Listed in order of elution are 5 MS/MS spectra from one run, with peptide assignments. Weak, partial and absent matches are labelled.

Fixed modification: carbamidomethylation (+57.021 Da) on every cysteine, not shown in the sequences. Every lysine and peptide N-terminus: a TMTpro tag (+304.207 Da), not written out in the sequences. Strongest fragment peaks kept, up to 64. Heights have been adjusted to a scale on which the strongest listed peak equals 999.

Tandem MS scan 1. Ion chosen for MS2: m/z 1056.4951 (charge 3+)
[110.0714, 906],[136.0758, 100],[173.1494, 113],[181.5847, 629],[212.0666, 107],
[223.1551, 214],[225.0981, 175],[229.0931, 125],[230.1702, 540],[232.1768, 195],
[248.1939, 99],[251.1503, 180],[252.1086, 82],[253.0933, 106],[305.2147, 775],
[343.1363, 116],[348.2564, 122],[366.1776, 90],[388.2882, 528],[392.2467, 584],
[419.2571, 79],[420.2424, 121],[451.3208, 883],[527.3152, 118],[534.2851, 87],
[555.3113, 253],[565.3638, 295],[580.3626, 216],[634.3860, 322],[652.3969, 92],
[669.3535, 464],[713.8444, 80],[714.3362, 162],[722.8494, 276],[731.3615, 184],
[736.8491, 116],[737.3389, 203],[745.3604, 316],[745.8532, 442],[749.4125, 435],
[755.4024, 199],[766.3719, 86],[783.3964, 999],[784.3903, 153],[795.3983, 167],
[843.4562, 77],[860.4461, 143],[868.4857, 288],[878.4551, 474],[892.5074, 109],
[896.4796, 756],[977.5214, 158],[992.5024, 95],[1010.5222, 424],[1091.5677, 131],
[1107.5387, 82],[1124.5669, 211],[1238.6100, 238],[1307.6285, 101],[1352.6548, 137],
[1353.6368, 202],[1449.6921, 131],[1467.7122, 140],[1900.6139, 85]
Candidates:
1. SYNNINNNNHIFNN(deam)NVEDS(ph)NK (prob. 50%)
2. SYNNINNNNHIFN(deam)NNVEDS(ph)NK (prob. 30%)
3. anything else (prob. 20%)
Taxon: Plasmodium falciparum
Peak labels (top candidate):
[110.0714, 906] <immonium H>,[136.0758, 100] <immonium Y>,[173.1494, 113] <unassigned>,[181.5847, 629] <unassigned>,[212.0666, 107] <unassigned>,
[223.1551, 214] <HI-CO internal>,[225.0981, 175] <unassigned>,[229.0931, 125] <NN internal>,[230.1702, 540] <unassigned>,[232.1768, 195] <unassigned>,
[248.1939, 99] <unassigned>,[251.1503, 180] <HI internal>,[252.1086, 82] <NH internal>,[253.0933, 106] <unassigned>,[305.2147, 775] <intact tag>,
[343.1363, 116] <NNN internal>,[348.2564, 122] <unassigned>,[366.1776, 90] <unassigned>,[388.2882, 528] <unassigned>,[392.2467, 584] <b1>,
[419.2571, 79] <unassigned>,[420.2424, 121] <unassigned>,[451.3208, 883] <y1>,[527.3152, 118] <a2>,[534.2851, 87] <unassigned>,
[555.3113, 253] <b2>,[565.3638, 295] <y2>,[580.3626, 216] <unassigned>,[634.3860, 322] <y3-H3PO4>,[652.3969, 92] <unassigned>,
[669.3535, 464] <b3>,[713.8444, 80] <unassigned>,[714.3362, 162] <unassigned>,[722.8494, 276] <unassigned>,[731.3615, 184] <unassigned>,
[736.8491, 116] <b10-NH3++>,[737.3389, 203] <unassigned>,[745.3604, 316] <b10++>,[745.8532, 442] <unassigned>,[749.4125, 435] <y4-H3PO4>,
[755.4024, 199] <a4>,[766.3719, 86] <b4-NH3>,[783.3964, 999] <b4>,[784.3903, 153] <unassigned>,[795.3983, 167] <unassigned>,
[843.4562, 77] <unassigned>,[860.4461, 143] <unassigned>,[868.4857, 288] <a5>,[878.4551, 474] <unassigned>,[892.5074, 109] <unassigned>,
[896.4796, 756] <b5>,[977.5214, 158] <y6-H3PO4>,[992.5024, 95] <unassigned>,[1010.5222, 424] <b6>,[1091.5677, 131] <y7-H3PO4>,
[1107.5387, 82] <b7-NH3>,[1124.5669, 211] <b7>,[1238.6100, 238] <b8>,[1307.6285, 101] <unassigned>,[1352.6548, 137] <b9>,
[1353.6368, 202] <unassigned>,[1449.6921, 131] <unassigned>,[1467.7122, 140] <y10-H3PO4>,[1900.6139, 85] <unassigned>

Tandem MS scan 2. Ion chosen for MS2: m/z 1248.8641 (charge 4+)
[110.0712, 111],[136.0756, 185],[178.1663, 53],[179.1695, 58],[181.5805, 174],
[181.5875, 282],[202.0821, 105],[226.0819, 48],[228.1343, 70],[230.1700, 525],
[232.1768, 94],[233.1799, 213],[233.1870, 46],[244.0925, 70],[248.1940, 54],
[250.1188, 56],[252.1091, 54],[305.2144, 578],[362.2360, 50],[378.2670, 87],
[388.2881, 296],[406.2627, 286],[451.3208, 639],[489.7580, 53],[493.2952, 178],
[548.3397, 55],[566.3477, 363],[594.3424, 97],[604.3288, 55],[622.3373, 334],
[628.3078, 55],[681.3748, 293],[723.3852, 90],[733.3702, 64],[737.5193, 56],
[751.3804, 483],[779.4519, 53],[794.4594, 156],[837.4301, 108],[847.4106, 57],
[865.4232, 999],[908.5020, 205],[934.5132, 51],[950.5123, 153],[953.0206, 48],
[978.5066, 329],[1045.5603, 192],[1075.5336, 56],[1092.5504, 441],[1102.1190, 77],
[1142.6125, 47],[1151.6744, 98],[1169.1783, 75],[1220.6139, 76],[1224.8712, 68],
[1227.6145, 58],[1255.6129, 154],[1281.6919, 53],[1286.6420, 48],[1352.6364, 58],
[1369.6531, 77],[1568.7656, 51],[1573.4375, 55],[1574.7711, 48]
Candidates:
1. TSEENINYNSNNS(ph)NENSVQDKKSVEEHNIDDK with an M+1 precursor (prob. 25%)
2. TSEENINYNSNNSNENS(ph)VQDKKSVEEHNIDDK with an M+1 precursor (prob. 20%)
3. TSEENINYNS(ph)NNSNENSVQDKKSVEEHNIDDK with an M+1 precursor (prob. 20%)
4. TSEENINYNSNNSNENSVQDKKS(ph)VEEHNIDDK with an M+1 precursor (prob. 20%)
5. anything else (prob. 15%)
Taxon: Plasmodium falciparum
Peak labels (top candidate):
[110.0712, 111] <immonium H>,[136.0756, 185] <immonium Y>,[178.1663, 53] <unassigned>,[179.1695, 58] <unassigned>,[181.5805, 174] <unassigned>,
[181.5875, 282] <unassigned>,[202.0821, 105] <NS internal>,[226.0819, 48] <EN-H2O internal>,[228.1343, 70] <NI internal>,[230.1700, 525] <unassigned>,
[232.1768, 94] <unassigned>,[233.1799, 213] <unassigned>,[233.1870, 46] <unassigned>,[244.0925, 70] <EN internal>,[248.1940, 54] <unassigned>,
[250.1188, 56] <unassigned>,[252.1091, 54] <HN internal>,[305.2144, 578] <intact tag>,[362.2360, 50] <unassigned>,[378.2670, 87] <a1>,
[388.2881, 296] <unassigned>,[406.2627, 286] <b1>,[451.3208, 639] <y1>,[489.7580, 53] <unassigned>,[493.2952, 178] <b2>,
[548.3397, 55] <y2-H2O>,[566.3477, 363] <y2>,[594.3424, 97] <a3>,[604.3288, 55] <b3-H2O>,[622.3373, 334] <b3>,
[628.3078, 55] <unassigned>,[681.3748, 293] <y3>,[723.3852, 90] <a4>,[733.3702, 64] <b4-H2O>,[737.5193, 56] <unassigned>,
[751.3804, 483] <b4>,[779.4519, 53] <unassigned>,[794.4594, 156] <y4>,[837.4301, 108] <a5>,[847.4106, 57] <b5-H2O>,
[865.4232, 999] <b5>,[908.5020, 205] <y5>,[934.5132, 51] <unassigned>,[950.5123, 153] <a6>,[953.0206, 48] <y11-NH3++>,
[978.5066, 329] <b6>,[1045.5603, 192] <y6>,[1075.5336, 56] <b7-NH3>,[1092.5504, 441] <b7>,[1102.1190, 77] <unassigned>,
[1142.6125, 47] <unassigned>,[1151.6744, 98] <unassigned>,[1169.1783, 75] <unassigned>,[1220.6139, 76] <unassigned>,[1224.8712, 68] <unassigned>,
[1227.6145, 58] <a8>,[1255.6129, 154] <b8>,[1281.6919, 53] <unassigned>,[1286.6420, 48] <unassigned>,[1352.6364, 58] <b9-NH3>,
[1369.6531, 77] <b9>,[1568.7656, 51] <unassigned>,[1573.4375, 55] <unassigned>,[1574.7711, 48] <unassigned>

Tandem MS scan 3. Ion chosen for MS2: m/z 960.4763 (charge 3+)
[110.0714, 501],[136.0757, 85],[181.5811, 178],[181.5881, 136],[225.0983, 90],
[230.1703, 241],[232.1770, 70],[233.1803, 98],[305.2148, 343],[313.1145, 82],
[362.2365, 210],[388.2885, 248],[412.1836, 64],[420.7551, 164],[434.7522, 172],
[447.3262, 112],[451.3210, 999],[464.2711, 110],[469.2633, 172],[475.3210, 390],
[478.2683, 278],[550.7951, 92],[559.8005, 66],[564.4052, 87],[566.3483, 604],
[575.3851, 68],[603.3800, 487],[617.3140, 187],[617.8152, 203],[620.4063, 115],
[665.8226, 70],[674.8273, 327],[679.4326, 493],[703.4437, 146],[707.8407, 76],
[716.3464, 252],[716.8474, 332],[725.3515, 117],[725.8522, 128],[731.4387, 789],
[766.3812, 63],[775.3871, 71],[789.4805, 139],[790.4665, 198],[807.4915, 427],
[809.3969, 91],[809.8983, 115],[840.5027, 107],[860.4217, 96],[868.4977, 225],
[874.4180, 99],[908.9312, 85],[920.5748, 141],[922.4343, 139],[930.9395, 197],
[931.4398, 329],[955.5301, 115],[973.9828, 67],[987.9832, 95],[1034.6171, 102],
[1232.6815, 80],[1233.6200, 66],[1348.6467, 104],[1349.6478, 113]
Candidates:
1. GIQQHSYDDTVS(ph)ENIQLDK with an M+1 precursor (prob. 80%)
2. GIQQHSYDDT(ph)VSENIQLDK with an M+1 precursor (prob. 20%)
Taxon: Plasmodium falciparum
Peak labels (top candidate):
[110.0714, 501] <immonium H>,[136.0757, 85] <immonium Y>,[181.5811, 178] <unassigned>,[181.5881, 136] <unassigned>,[225.0983, 90] <HS internal>,
[230.1703, 241] <unassigned>,[232.1770, 70] <unassigned>,[233.1803, 98] <unassigned>,[305.2148, 343] <intact tag>,[313.1145, 82] <unassigned>,
[362.2365, 210] <b1>,[388.2885, 248] <unassigned>,[412.1836, 64] <unassigned>,[420.7551, 164] <unassigned>,[434.7522, 172] <b5++>,
[447.3262, 112] <a2>,[451.3210, 999] <y1>,[464.2711, 110] <unassigned>,[469.2633, 172] <b6-H2O++>,[475.3210, 390] <b2>,
[478.2683, 278] <b6++>,[550.7951, 92] <b7-H2O++>,[559.8005, 66] <b7++>,[564.4052, 87] <unassigned>,[566.3483, 604] <y2>,
[575.3851, 68] <a3>,[603.3800, 487] <b3>,[617.3140, 187] <b8++>,[617.8152, 203] <b8++ 13C>,[620.4063, 115] <unassigned>,
[665.8226, 70] <unassigned>,[674.8273, 327] <b9++>,[679.4326, 493] <y3>,[703.4437, 146] <a4>,[707.8407, 76] <unassigned>,
[716.3464, 252] <b10-H2O++>,[716.8474, 332] <b10-H2O++ 13C>,[725.3515, 117] <b10++>,[725.8522, 128] <b10++ 13C>,[731.4387, 789] <b4>,
[766.3812, 63] <unassigned>,[775.3871, 71] <unassigned>,[789.4805, 139] <y4-H2O>,[790.4665, 198] <y4-NH3>,[807.4915, 427] <y4>,
[809.3969, 91] <b12-H3PO4++>,[809.8983, 115] <b12-H3PO4++ 13C>,[840.5027, 107] <a5>,[860.4217, 96] <unassigned>,[868.4977, 225] <b5>,
[874.4180, 99] <unassigned>,[908.9312, 85] <unassigned>,[920.5748, 141] <y5>,[922.4343, 139] <unassigned>,[930.9395, 197] <b14-H3PO4++>,
[931.4398, 329] <b14-H3PO4++ 13C>,[955.5301, 115] <b6>,[973.9828, 67] <unassigned>,[987.9832, 95] <unassigned>,[1034.6171, 102] <y6>,
[1232.6815, 80] <y8-H3PO4>,[1233.6200, 66] <b8>,[1348.6467, 104] <b9>,[1349.6478, 113] <b9 13C>

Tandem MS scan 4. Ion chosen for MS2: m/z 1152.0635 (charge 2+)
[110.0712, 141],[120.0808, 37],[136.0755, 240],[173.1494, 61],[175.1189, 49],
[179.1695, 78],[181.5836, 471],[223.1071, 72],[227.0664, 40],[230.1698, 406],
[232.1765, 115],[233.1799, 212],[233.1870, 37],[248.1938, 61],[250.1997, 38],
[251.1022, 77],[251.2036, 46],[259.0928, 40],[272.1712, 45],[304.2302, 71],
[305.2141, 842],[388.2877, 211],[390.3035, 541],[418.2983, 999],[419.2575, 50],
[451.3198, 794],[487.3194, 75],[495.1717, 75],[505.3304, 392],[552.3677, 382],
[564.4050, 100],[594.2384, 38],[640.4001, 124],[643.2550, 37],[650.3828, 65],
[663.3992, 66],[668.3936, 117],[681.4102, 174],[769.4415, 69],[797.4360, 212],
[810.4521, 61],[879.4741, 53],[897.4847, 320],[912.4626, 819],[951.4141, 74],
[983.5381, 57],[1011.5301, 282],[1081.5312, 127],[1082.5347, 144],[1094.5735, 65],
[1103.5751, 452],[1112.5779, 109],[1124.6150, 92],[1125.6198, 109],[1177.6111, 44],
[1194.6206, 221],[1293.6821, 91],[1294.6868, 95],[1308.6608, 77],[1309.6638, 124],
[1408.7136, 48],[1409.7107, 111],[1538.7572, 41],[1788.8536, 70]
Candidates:
1. ISYEDVLS(ph)DSEETK (prob. 98%)
Taxon: Plasmodium falciparum
Specificity: one end was not made by the enzyme
Peak labels:
[110.0712, 141] <unassigned>,[120.0808, 37] <unassigned>,[136.0755, 240] <immonium Y>,[173.1494, 61] <unassigned>,[175.1189, 49] <unassigned>,
[179.1695, 78] <unassigned>,[181.5836, 471] <unassigned>,[223.1071, 72] <SY-CO internal>,[227.0664, 40] <unassigned>,[230.1698, 406] <unassigned>,
[232.1765, 115] <unassigned>,[233.1799, 212] <unassigned>,[233.1870, 37] <unassigned>,[248.1938, 61] <unassigned>,[250.1997, 38] <unassigned>,
[251.1022, 77] <SY internal>,[251.2036, 46] <unassigned>,[259.0928, 40] <EE internal>,[272.1712, 45] <unassigned>,[304.2302, 71] <unassigned>,
[305.2141, 842] <intact tag>,[388.2877, 211] <unassigned>,[390.3035, 541] <a1>,[418.2983, 999] <b1>,[419.2575, 50] <unassigned>,
[451.3198, 794] <y1>,[487.3194, 75] <b2-H2O>,[495.1717, 75] <SYED internal>,[505.3304, 392] <b2>,[552.3677, 382] <y2>,
[564.4050, 100] <unassigned>,[594.2384, 38] <unassigned>,[640.4001, 124] <a3>,[643.2550, 37] <unassigned>,[650.3828, 65] <b3-H2O>,
[663.3992, 66] <y3-H2O>,[668.3936, 117] <b3>,[681.4102, 174] <y3>,[769.4415, 69] <a4>,[797.4360, 212] <b4>,
[810.4521, 61] <y4>,[879.4741, 53] <y5-H2O>,[897.4847, 320] <y5>,[912.4626, 819] <b5>,[951.4141, 74] <unassigned>,
[983.5381, 57] <a6>,[1011.5301, 282] <b6>,[1081.5312, 127] <y7-H3PO4>,[1082.5347, 144] <y7-H3PO4 13C>,[1094.5735, 65] <unassigned>,
[1103.5751, 452] <unassigned>,[1112.5779, 109] <unassigned>,[1124.6150, 92] <b7>,[1125.6198, 109] <b7 13C>,[1177.6111, 44] <unassigned>,
[1194.6206, 221] <y8-H3PO4>,[1293.6821, 91] <y9-H3PO4>,[1294.6868, 95] <y9-H3PO4 13C>,[1308.6608, 77] <b9-H3PO4>,[1309.6638, 124] <unassigned>,
[1408.7136, 48] <y10-H3PO4>,[1409.7107, 111] <unassigned>,[1538.7572, 41] <unassigned>,[1788.8536, 70] <unassigned>

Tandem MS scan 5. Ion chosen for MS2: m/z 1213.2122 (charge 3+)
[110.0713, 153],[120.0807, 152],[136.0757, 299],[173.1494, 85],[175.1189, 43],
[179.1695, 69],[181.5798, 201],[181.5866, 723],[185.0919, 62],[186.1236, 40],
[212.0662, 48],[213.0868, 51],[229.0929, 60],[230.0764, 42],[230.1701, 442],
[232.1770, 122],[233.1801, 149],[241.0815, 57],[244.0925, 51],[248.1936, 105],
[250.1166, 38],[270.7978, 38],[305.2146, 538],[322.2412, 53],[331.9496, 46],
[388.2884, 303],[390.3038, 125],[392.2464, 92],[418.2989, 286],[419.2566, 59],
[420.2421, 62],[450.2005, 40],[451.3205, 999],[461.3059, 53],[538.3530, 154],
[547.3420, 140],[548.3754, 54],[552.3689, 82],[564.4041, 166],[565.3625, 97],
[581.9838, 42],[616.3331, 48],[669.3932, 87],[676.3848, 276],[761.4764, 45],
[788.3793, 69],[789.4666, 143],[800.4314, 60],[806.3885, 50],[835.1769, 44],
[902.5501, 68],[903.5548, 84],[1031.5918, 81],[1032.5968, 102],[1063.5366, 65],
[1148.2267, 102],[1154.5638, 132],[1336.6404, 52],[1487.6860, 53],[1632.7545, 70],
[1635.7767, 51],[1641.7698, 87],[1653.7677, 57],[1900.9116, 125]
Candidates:
1. LEEIIEENES(ph)HTERT(ph)EGDNFMMSK with an M+1 precursor (prob. 40%)
2. LEEIIEENES(ph)HT(ph)ERTEGDNFMMSK with an M+1 precursor (prob. 35%)
3. LEEIIEENESHT(ph)ERT(ph)EGDNFMMSK with an M+1 precursor (prob. 15%)
Taxon: Plasmodium falciparum
Peak labels (top candidate):
[110.0713, 153] <immonium H>,[120.0807, 152] <immonium F>,[136.0757, 299] <unassigned>,[173.1494, 85] <unassigned>,[175.1189, 43] <unassigned>,
[179.1695, 69] <unassigned>,[181.5798, 201] <unassigned>,[181.5866, 723] <unassigned>,[185.0919, 62] <unassigned>,[186.1236, 40] <unassigned>,
[212.0662, 48] <unassigned>,[213.0868, 51] <unassigned>,[229.0929, 60] <unassigned>,[230.0764, 42] <unassigned>,[230.1701, 442] <unassigned>,
[232.1770, 122] <unassigned>,[233.1801, 149] <unassigned>,[241.0815, 57] <unassigned>,[244.0925, 51] <unassigned>,[248.1936, 105] <unassigned>,
[250.1166, 38] <unassigned>,[270.7978, 38] <unassigned>,[305.2146, 538] <intact tag>,[322.2412, 53] <unassigned>,[331.9496, 46] <unassigned>,
[388.2884, 303] <unassigned>,[390.3038, 125] <a1>,[392.2464, 92] <unassigned>,[418.2989, 286] <b1>,[419.2566, 59] <unassigned>,
[420.2421, 62] <unassigned>,[450.2005, 40] <unassigned>,[451.3205, 999] <y1>,[461.3059, 53] <unassigned>,[538.3530, 154] <y2>,
[547.3420, 140] <b2>,[548.3754, 54] <unassigned>,[552.3689, 82] <unassigned>,[564.4041, 166] <unassigned>,[565.3625, 97] <unassigned>,
[581.9838, 42] <unassigned>,[616.3331, 48] <unassigned>,[669.3932, 87] <y3>,[676.3848, 276] <b3>,[761.4764, 45] <a4>,
[788.3793, 69] <unassigned>,[789.4666, 143] <b4>,[800.4314, 60] <y4>,[806.3885, 50] <unassigned>,[835.1769, 44] <unassigned>,
[902.5501, 68] <b5>,[903.5548, 84] <b5 13C>,[1031.5918, 81] <b6>,[1032.5968, 102] <b6 13C>,[1063.5366, 65] <unassigned>,
[1148.2267, 102] <unassigned>,[1154.5638, 132] <unassigned>,[1336.6404, 52] <unassigned>,[1487.6860, 53] <unassigned>,[1632.7545, 70] <unassigned>,
[1635.7767, 51] <unassigned>,[1641.7698, 87] <unassigned>,[1653.7677, 57] <unassigned>,[1900.9116, 125] <unassigned>

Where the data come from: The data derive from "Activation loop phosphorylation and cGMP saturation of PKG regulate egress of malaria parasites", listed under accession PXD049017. The material is from Plasmodium falciparum 3D7. Recorded for this sample: strain: 3D7; material: schizonts; treatment: compound 2 for 2 h then washout for 15 min; extract: phosphopeptides (SMOAC TiO2 and Fe-NTA), high pH reversed-phase fraction; tmt mix: PKG-GFP control, pkg T695A and pkg T695E lines (rapamycin treated), 3 biological x 2 technical replicates; fraction: 4. Cleaved with trypsin. The measurements used Orbitrap Eclipse as the mass spectrometer and HCD for fragmentation.